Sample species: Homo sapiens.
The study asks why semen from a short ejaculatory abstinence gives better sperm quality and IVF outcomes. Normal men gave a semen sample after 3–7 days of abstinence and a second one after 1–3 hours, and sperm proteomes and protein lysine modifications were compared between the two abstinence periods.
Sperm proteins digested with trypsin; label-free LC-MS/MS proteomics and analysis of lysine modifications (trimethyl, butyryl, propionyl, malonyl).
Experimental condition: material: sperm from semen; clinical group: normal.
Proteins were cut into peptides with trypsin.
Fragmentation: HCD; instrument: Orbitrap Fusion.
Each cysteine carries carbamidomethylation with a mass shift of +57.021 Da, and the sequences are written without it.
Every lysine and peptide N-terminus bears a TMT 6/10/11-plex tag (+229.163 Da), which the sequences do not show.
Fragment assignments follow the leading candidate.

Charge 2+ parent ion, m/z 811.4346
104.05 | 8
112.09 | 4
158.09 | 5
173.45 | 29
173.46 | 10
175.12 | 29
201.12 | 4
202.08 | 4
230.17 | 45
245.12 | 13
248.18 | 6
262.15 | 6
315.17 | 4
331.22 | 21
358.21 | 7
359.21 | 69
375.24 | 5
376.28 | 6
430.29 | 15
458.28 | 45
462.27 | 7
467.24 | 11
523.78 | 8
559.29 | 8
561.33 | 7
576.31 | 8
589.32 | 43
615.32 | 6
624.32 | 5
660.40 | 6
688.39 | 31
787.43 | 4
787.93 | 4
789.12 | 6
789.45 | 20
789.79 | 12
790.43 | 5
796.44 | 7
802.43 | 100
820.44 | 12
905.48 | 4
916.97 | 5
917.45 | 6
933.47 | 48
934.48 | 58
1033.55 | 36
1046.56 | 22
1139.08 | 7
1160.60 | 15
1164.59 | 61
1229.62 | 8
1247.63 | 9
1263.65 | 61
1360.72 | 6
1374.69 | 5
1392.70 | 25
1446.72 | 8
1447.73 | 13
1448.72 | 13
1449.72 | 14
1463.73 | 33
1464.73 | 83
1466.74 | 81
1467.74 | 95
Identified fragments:
175.12 y1 +R
262.15 y2 +S
375.24 y3 +L
462.27 y4 +S
576.31 y5 +N
820.44 y7 +ML
934.48 y8 +N
1033.55 y9 +V
1164.59 y10 +M
1263.65 y11 +V
359.21 b1 +E
458.28 b2 +V
589.32 b3 +M
688.39 b4 +V
802.43 b5 +N
933.47 b6 +M
1046.56 b7 +L
1160.60 b8 +N
1247.63 b9 +S
1360.72 b10 +L
158.09 y1-NH3
245.12 y2-NH3
358.21 y3-NH3
559.29 y5-NH3
917.45 y8-NH3
1229.62 b9-H2O
331.22 a1
430.29 a2
561.33 a3
660.40 a4
905.48 a6
201.12 int SL
202.08 int NS
315.17 int LNS
104.05 immonium M
112.09 immonium R-NH3
230.17 tag ion
Plausible peptides:
  EVMVNMLNSLSR [99%]
Modifications: only the fixed ones | Elemental formula: C65[13C]4H121N18[15N]O21S2 | Calculated mass: 1620.8530 Da | Mass error: +1.0 ppm | Intensity explained: 62% | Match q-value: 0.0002 | Protein: Sperm microtubule inner protein 6 (SPMIP6, Q8NCR6) | Residues: 160-171 | Species: Homo sapiens | Residues whose order the peaks leave open: none